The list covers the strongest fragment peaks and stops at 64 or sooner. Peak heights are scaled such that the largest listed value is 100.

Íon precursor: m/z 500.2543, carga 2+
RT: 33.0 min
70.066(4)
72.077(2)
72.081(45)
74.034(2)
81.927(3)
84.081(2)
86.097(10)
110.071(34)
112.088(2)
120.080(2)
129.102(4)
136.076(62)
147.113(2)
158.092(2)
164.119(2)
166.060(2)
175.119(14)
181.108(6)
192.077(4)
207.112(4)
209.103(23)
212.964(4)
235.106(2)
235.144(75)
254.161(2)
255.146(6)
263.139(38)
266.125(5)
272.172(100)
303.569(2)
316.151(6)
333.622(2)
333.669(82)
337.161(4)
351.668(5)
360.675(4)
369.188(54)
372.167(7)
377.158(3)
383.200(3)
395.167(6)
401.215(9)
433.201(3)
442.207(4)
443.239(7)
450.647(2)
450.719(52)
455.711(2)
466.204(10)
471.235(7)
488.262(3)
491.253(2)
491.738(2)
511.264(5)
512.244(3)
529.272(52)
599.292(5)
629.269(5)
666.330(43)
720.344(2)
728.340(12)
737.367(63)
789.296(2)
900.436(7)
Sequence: VYAHQEPR, very high
Monoisotopic mass: 998.4934 Da; Precursor error: +0.7 ppm; Matched intensity: 93%; Bond coverage: 7 of 7; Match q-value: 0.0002; Organism: Bos taurus; Observed mass: 998.494 Da; Specificity: one end was not made by the enzyme; Residues the ladder does not order: none
Explained peaks:
70.066(4) "P immonium"
72.077(2) "?"
72.081(45) "V immonium"
74.034(2) "?"
81.927(3) "?"
84.081(2) "?"
86.097(10) "?"
110.071(34) "H immonium"
112.088(2) "R-NH3 immonium"
120.080(2) "?"
129.102(4) "?"
136.076(62) "Y immonium"
147.113(2) "?"
158.092(2) "y1-NH3"
164.119(2) "?"
166.060(2) "?"
175.119(14) "y1"
181.108(6) "internal AH-CO"
192.077(4) "?"
207.112(4) "internal YA-CO"
209.103(23) "internal AH"
212.964(4) "?"
235.106(2) "internal YA"
235.144(75) "a2"
254.161(2) "y2-H2O"
255.146(6) "y2-NH3"
263.139(38) "b2"
266.125(5) "internal HQ"
272.172(100) "y2"
303.569(2) "?"
316.151(6) "?"
333.622(2) "?"
333.669(82) "y5++"
337.161(4) "internal AHQ"
351.668(5) "?"
360.675(4) "y6-NH3++"
369.188(54) "y6++"
372.167(7) "internal YAH"
377.158(3) "internal HQE-H2O"
383.200(3) "y3-H2O"
395.167(6) "internal HQE"
401.215(9) "y3"
433.201(3) "?"
442.207(4) "y7-NH3++"
443.239(7) "a4"
450.647(2) "?"
450.719(52) "y7++"
455.711(2) "?"
466.204(10) "internal AHQE"
471.235(7) "b4"
488.262(3) "?"
491.253(2) "p-H2O++"
491.738(2) "p-NH3++"
511.264(5) "y4-H2O"
512.244(3) "y4-NH3"
529.272(52) "y4"
599.292(5) "b5"
629.269(5) "?"
666.330(43) "y5"
720.344(2) "y6-NH3"
728.340(12) "b6"
737.367(63) "y6"
789.296(2) "?"
900.436(7) "y7"

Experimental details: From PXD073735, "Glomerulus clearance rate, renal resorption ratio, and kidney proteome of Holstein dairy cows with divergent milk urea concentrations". The sample was sourced from Bos taurus. Cleaved with trypsin. MS used: Q Exactive HF.